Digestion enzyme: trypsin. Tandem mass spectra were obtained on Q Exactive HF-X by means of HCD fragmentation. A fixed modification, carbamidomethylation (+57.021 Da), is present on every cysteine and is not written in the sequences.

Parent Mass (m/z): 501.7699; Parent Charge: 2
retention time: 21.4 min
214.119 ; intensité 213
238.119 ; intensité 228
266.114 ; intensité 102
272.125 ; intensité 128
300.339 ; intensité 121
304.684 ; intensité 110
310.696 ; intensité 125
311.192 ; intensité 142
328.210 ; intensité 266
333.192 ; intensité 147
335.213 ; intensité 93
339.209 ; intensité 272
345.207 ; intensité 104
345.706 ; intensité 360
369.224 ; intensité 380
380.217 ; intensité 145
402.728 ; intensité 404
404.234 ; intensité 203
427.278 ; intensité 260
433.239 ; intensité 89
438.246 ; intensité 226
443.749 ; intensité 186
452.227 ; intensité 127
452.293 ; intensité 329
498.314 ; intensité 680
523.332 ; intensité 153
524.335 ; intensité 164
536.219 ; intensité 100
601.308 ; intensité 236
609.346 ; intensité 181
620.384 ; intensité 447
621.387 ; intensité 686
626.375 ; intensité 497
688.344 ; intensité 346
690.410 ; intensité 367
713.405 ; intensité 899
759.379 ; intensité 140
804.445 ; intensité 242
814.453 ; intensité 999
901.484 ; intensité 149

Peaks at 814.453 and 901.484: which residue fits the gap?
The gap equals 87.031 and corresponds to serine (S), which has a residue mass of 87.032.

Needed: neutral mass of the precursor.
A neutral mass of 1001.525 Da follows from (m/z − 1.00728) × 2.

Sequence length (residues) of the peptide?
9 residues in total.

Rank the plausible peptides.
TSTSQAVFR[Label:13C(6)]
Confidence: confident
Runners-up: -

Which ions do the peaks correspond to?
b3-H2O 272.125
y2 328.210
y3 427.278
y4 498.314
y5-NH3 609.346
y5 626.375
y6 713.405
y7 814.453
y8 901.484

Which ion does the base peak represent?
m/z 814.453: y7, the last 7 residues (TSQAVFR), charge 1+.